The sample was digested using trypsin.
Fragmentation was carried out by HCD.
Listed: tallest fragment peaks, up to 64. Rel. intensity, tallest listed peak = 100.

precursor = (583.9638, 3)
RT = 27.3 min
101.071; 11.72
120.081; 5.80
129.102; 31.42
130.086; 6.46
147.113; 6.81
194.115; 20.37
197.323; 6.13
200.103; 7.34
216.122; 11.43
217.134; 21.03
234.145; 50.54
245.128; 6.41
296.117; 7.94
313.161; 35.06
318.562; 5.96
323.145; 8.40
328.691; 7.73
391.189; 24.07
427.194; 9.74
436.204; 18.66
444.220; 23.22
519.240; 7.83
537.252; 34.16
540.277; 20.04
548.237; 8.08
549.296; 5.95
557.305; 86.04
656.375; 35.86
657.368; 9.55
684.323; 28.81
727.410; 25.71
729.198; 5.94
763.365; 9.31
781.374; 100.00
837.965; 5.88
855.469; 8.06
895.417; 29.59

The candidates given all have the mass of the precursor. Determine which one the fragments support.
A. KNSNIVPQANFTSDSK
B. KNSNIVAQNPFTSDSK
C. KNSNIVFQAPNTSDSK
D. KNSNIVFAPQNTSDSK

Answer: B
b and y ion matches: 9 for A, 14 for B, 8 for C and 8 for D.

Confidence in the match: high
Annotation: 101.071 = Q immonium | 120.081 = F immonium | 129.102 = y1-H2O | 130.086 = y1-NH3 | 147.113 = y1 | 200.103 = internal AQ | 217.134 = internal PF-CO | 234.145 = y2 | 245.128 = internal PF | 328.691 = b6^2 | 391.189 = y7^2 | 427.194 = b4-NH3 | 436.204 = y4 | 444.220 = b4 | 519.240 = y5-H2O | 537.252 = y5 | 540.277 = b5-NH3 | 548.237 = internal PFTSD | 557.305 = b5 | 656.375 = b6 | 684.323 = y6 | 727.410 = b7 | 763.365 = y7-H2O | 781.374 = y7 | 855.469 = b8 | 895.417 = y8